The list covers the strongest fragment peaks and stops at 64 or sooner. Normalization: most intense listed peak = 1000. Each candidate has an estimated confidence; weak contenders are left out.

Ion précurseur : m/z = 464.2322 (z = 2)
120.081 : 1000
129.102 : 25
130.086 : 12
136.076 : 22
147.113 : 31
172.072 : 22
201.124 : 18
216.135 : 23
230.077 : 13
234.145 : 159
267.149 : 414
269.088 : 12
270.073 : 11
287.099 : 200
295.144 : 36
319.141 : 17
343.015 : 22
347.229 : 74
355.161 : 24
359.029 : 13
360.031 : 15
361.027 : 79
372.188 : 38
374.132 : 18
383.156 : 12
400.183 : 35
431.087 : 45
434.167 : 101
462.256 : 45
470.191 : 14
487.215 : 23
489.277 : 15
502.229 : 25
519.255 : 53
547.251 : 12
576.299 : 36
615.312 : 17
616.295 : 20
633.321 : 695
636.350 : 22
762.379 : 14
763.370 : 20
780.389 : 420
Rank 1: FFGNDISK, firm, 99%
Modified residues: none
Molecular formula: C43H62N10O13
Calculated mass: 926.4498 Da
Backbone bonds with an ion: 7 of 7
Precursor neutral mass: 926.450 Da
Explained peaks: 147.11 y1, 234.15 y2, 347.23 y3, 462.26 y4, 576.30 y5, 633.32 y6, 780.39 y7, 295.14 b2, 129.10 y1-18, 130.09 y1-17, 216.14 y2-18, 615.31 y6-18, 616.30 y6-17, 762.38 y7-18, 763.37 y7-17, 267.15 a2, 172.07 int(GN), 201.12 int(IS), 230.08 int(ND), 287.10 int(GND), 319.14 int(FGN), 400.18 int(GNDI), 434.17 int(FGND), 120.08 imm F

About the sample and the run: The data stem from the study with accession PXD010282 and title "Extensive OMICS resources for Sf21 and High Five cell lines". The study covers Spodoptera frugiperda and Trichoplusia ni. Sample conditions: strain: High Five; material: cells; extract: tryptic peptides, high pH reversed-phase prefractionated; method: MaxQuant Andromeda peak list, HCD FTMS. Cleaved with trypsin. Note that fragments of known charge are reported as if singly charged.